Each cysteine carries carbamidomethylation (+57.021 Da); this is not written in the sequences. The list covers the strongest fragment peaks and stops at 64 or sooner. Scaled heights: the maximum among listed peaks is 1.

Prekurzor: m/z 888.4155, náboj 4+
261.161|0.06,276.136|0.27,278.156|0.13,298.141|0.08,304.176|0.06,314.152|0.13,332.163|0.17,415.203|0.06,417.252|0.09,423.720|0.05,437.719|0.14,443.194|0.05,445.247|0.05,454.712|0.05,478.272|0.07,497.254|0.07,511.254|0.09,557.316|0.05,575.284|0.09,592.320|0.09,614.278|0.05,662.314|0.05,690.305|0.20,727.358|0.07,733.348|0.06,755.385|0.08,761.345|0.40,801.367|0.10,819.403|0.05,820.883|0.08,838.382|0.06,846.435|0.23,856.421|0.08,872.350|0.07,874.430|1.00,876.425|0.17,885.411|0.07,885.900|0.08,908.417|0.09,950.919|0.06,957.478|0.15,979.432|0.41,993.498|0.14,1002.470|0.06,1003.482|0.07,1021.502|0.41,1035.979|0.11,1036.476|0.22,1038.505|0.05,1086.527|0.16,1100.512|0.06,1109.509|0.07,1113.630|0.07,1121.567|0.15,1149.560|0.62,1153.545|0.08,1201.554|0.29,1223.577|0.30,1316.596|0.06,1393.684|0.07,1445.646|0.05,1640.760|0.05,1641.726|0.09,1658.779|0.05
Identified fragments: nothing assigned
Putative peptide: unassigned

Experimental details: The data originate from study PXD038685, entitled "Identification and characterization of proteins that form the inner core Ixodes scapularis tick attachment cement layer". Species in the dataset: Ixodes scapularis and Oryctolagus cuniculus. The proteins underwent trypsin digestion. Analysis was carried out on Q Exactive HF.